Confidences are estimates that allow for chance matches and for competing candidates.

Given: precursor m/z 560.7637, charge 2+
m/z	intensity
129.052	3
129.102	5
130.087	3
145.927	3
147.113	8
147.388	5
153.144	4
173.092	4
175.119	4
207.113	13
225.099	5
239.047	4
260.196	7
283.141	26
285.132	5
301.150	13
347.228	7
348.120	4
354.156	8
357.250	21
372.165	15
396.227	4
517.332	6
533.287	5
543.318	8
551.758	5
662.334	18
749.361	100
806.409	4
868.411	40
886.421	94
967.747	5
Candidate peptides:
- SFHSEMNLR	very strong
Mass error: -0.3 ppm | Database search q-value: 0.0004 | Observed mass: 1119.513 Da | Residues whose order the peaks leave open: S1-F2, M6-L8
Ions assigned: y6 = 749.361; y7 = 886.421; y7-H2O = 868.411; y5 = 662.334; b3 = 372.165; a2 = 207.113; b3-H2O = 354.156; prec-H2O^2 = 551.758; y4 = 533.287; internal-FH = 285.132; internal-HS = 225.099; y1 = 175.119; internal-SEM = 348.120

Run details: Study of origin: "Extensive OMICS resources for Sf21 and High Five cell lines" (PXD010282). The study covers Spodoptera frugiperda and Trichoplusia ni. Experimental condition: strain: High Five; material: cells; extract: tryptic peptides, high pH reversed-phase prefractionated; method: MaxQuant Andromeda peak list, HCD FTMS. Proteins were proteolysed with trypsin. The software merged each recognised isotope cluster into one peak at charge 1.